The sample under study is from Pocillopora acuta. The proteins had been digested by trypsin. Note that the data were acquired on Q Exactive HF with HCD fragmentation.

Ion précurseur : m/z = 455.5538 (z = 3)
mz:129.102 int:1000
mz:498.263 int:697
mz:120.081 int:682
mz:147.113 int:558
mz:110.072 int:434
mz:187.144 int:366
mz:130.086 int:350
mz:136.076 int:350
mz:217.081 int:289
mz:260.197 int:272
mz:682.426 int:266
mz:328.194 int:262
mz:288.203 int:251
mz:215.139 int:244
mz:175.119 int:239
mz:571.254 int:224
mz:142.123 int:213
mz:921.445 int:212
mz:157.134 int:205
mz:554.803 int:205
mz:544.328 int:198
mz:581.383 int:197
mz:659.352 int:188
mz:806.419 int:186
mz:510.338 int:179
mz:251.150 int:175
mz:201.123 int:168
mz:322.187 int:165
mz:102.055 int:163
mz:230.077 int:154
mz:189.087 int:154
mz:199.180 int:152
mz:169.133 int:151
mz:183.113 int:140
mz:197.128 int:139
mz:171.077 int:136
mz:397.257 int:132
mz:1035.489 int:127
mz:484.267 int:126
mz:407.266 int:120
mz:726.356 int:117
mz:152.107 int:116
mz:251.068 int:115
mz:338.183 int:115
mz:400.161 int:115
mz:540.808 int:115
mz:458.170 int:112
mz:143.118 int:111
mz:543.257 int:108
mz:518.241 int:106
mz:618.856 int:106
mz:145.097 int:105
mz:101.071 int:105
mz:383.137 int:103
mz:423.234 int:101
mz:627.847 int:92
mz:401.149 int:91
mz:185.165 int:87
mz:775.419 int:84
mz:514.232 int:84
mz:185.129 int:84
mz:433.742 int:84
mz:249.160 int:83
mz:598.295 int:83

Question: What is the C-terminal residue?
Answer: K (lysine).

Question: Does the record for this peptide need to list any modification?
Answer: None.

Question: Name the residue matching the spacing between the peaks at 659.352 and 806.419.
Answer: The spacing of 147.067 matches phenylalanine (F), whose residue mass is 147.068.

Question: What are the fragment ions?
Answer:
ion	m/z
y1-H2O	129.102
immonium F	120.081
y1	147.113
immonium H	110.072
a2	187.144
y1-NH3	130.086
y2	260.197
b2	215.139
y7	921.445
y4	544.328
y5	659.352
y6	806.419
b2-H2O	197.128
y8	1035.489
y3	407.266
internal FDH	400.161

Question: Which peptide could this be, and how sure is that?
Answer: LTDNDFDHFLK (almost certain, 99%)

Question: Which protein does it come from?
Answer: Thioredoxin domain-containing protein (pdam_00000758, A0A3M6TV42, Pocillopora damicornis), residues 27 to 37 (other genes whose proteins hold it: 1).

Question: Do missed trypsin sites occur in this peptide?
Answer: No site was missed.

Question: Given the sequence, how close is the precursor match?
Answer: The expected m/z is 455.5542, making the error -0.9 ppm.